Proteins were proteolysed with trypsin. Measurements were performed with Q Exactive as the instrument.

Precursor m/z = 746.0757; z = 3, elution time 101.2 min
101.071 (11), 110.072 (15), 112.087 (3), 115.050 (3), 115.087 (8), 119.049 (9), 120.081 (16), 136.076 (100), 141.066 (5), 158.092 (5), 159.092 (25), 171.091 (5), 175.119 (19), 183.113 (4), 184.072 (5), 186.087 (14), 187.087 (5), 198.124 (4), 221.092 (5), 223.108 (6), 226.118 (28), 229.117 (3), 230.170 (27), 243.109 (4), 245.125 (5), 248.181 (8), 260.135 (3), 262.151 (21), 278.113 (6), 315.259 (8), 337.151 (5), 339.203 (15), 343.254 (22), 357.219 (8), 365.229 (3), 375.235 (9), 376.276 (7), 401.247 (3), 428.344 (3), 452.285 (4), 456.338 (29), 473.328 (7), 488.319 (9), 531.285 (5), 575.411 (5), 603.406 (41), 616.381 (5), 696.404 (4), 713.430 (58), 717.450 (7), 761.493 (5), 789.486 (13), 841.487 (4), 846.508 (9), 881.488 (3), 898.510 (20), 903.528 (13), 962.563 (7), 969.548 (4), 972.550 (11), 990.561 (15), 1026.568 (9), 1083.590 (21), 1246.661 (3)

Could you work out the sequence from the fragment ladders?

The precursor at m/z 746.0757, charge 3+, has a neutral mass of 2235.205 Da.

With water plus a proton (19.018) as the starting point, the y ladder from the C-terminus reads:
y1 175.119: +156.101 = R
y2 262.151: +87.032 = S
y3 375.235: +113.084 = L/I
y4 488.319: +113.084 = L/I
y5 616.381: +128.062 = Q
y6 713.430: +97.049 = P
y7 841.487: +128.057 = Q
y8 898.510: +57.023 = G
y9 969.548: +71.038 = A
y10 1026.568: +57.020 = G
y11 1083.590: +57.022 = G
y12 1246.661: +163.071 = Y
Last y ion to whole peptide (MH+): 989.55 = an open gap

Reading from the N-terminal end, the b series starts at a proton (1.007):
b1 343.254: +342.247 = L/I with the terminal +229.16
b2 456.338: +113.084 = L/I
b3 603.406: +147.068 = F
b4 789.486: +186.080 = W
b5 846.508: +57.022 = G
b6 903.528: +57.020 = G
b7 990.561: +87.033 = S

Record: peptide [TMT6plex]-LLFWGGSYGGAGQPQLISR, matched; mass 2235.200 Da, calculated. Caveat: nothing in these steps tells L from I.

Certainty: very high
Annotation: 101.071 imm Q, 112.087 imm R-NH3, 115.050 int. GG, 120.081 imm F, 136.076 imm Y, 158.092 y(1)-NH3, 159.092 imm W, 175.119 y(1), 186.087 int. GQ, 198.124 int. QP-CO, 221.092 int. YG, 226.118 int. QP, 230.170 intact tag, 243.109 int. GGAG, 245.125 y(2)-NH3, 262.151 y(2), 278.113 int. YGG, 315.259 a(1), 339.203 int. PQL, 343.254 b(1), 357.219 y(6) 2+, 375.235 y(3), 428.344 a(2), 452.285 int. PQLI, 456.338 b(2), 488.319 y(4), 575.411 a(3), 603.406 b(3), 616.381 y(5), 696.404 y(6)-NH3, 713.430 y(6), 761.493 a(4), 789.486 b(4), 841.487 y(7), 846.508 b(5), 881.488 y(8)-NH3, 898.510 y(8), 903.528 b(6), 962.563 a(7), 969.548 y(9), 972.550 b(7)-H2O, 990.561 b(7), 1026.568 y(10), 1083.590 y(11), 1246.661 y(12)